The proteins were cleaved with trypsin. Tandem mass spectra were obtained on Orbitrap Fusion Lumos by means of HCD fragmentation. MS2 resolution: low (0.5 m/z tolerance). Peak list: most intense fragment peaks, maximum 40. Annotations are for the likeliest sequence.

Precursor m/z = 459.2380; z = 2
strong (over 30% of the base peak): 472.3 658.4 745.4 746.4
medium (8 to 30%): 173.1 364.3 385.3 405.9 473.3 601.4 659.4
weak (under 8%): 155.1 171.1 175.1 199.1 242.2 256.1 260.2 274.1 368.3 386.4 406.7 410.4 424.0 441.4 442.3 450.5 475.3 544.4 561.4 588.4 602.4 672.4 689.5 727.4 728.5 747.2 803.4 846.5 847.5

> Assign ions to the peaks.
175.1 -> y1 +R | 385.3 -> y3 +PI | 472.3 -> y4 +S | 601.4 -> y5 +E | 658.4 -> y6 +G | 745.4 -> y7 +S | 846.5 -> y8 +T | 173.1 -> b2 +AT | 260.2 -> b3 +S | 368.3 -> y3-NH3 | 727.4 -> y7-H2O | 728.5 -> y7-NH3 | 364.3 -> y7-H2O²⁺ | 155.1 -> b2-H2O | 242.2 -> b3-H2O | 386.4 -> y3 M+1 | 473.3 -> y4 M+1 | 659.4 -> y6 M+1 | 746.4 -> y7 M+1

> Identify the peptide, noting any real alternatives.
ATSGESPIR (confidence 99%)

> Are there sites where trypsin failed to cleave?
No site was missed.